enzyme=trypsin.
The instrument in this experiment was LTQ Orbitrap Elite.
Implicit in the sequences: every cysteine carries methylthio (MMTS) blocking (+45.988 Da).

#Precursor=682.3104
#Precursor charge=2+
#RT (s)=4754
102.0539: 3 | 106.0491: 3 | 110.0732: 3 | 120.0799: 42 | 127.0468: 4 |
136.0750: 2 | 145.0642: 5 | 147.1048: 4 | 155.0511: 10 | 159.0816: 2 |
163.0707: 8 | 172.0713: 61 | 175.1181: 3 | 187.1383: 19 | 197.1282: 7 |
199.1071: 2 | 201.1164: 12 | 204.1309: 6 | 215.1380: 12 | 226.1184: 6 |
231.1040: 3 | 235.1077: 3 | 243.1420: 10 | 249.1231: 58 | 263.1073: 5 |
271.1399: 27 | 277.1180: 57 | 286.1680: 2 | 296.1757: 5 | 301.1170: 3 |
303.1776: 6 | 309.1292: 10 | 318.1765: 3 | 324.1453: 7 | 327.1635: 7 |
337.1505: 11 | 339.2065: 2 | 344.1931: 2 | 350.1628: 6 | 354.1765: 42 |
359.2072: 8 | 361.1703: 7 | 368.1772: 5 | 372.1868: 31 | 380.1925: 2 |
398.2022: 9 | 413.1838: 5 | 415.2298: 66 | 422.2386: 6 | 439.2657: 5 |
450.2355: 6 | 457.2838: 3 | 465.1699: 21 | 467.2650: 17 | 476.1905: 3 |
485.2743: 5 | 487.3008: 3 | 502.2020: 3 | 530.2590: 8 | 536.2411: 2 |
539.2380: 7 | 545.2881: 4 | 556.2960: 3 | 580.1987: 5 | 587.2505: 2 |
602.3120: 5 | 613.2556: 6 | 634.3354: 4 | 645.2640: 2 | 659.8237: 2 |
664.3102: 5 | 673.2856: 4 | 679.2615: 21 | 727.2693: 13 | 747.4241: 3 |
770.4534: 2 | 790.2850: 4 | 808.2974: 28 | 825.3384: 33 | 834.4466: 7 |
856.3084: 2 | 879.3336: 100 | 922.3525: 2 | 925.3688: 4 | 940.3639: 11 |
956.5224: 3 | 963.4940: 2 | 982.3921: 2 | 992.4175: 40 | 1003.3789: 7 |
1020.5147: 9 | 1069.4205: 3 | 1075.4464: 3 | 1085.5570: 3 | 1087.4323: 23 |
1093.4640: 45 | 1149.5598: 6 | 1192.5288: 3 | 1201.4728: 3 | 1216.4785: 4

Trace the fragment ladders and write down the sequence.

The uncharged mass of the precursor at m/z 682.3104 (2+) is 1362.606 Da.

y series, read from the C-terminus, starting from water plus a proton (19.018):
y2 204.1309: +185.1131 = a gap consistent with G + K
y3 318.1765: +114.0456 = N
y4 415.2298: +97.0533 = P
y5 530.2590: +115.0292 = D
y6 679.2615: +149.0025 = C(+45.99)
y7 808.2974: +129.0359 = E
y8 879.3336: +71.0362 = A
y9 992.4175: +113.0839 = L/I
y10 1093.4640: +101.0465 = T
y11 1192.5288: +99.0648 = V
From the last y ion up to MH+: 171.08 = residues not identified by this step

Take a proton (1.007) as the start and read the b series from the N-terminus:
b2 172.0713: +171.0640 = a gap consistent with G + N
b3 271.1399: +99.0686 = V
b4 372.1868: +101.0469 = T
b5 485.2743: +113.0875 = L/I

These steps get as far as {171.0640}VTLAECDPN{185.1131}, leaving the gaps open. L = Leu or Ile.

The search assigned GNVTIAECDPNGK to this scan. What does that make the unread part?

171.0640 = GN (calculated 171.064)
185.1131 = GK (calculated 185.116)
The whole peptide comes to 1362.591 Da, against 1362.606 measured.

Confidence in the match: 0.90
Peak labels:
ion	m/z
y(2)+	204.1309
y(3)+	318.1765
y(4)+	415.2298
y(5)+	530.2590
y(6)+	679.2615
y(7)+	808.2974
y(8)+	879.3336
y(9)+	992.4175
y(10)+	1093.4640
y(11)+	1192.5288
b(2)+	172.0713
b(3)+	271.1399
b(4)+	372.1868
b(5)+	485.2743
y(4)-NH3+	398.2022
y(7)-H2O+	790.2850
y(10)-H2O+	1075.4464
b(4)-H2O+	354.1765
b(5)-H2O+	467.2650
a(3)+	243.1420
a(4)+	344.1931
int. TI-H2O	197.1282
int. TI	215.1380
immonium E	102.0539